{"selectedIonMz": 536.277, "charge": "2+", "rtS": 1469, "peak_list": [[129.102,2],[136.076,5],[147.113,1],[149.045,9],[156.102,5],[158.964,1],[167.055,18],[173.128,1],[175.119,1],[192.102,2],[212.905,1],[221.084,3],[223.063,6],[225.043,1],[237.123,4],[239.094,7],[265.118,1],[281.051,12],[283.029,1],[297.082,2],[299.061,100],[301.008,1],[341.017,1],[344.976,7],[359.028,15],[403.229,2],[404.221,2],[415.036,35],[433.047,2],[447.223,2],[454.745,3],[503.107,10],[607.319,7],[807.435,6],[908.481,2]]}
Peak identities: y1-H2O at 129.102 | imm Y at 136.076 | y1 at 147.113 | a2 at 237.123 | b2 at 265.118 | y4 at 403.229 | y7²⁺ at 404.221 | b3-H2O at 447.223 | y8²⁺ at 454.745 | y6 at 607.319 | y7 at 807.435 | y8 at 908.481
Matches:
#1 YTK[Lactyl]GFGQAK, probability 40%
Measured neutral mass: 1070.539 Da

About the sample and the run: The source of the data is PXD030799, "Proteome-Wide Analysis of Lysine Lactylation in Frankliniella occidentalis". Organism(s): Frankliniella sp. BIOUG14947-G11. Experimental condition: material: whole insect; extract: anti-lactyllysine immunoaffinity enrichment. Enzyme used for proteolysis: trypsin. Acquisition details: instrument Q Exactive HF, fragmentation HCD.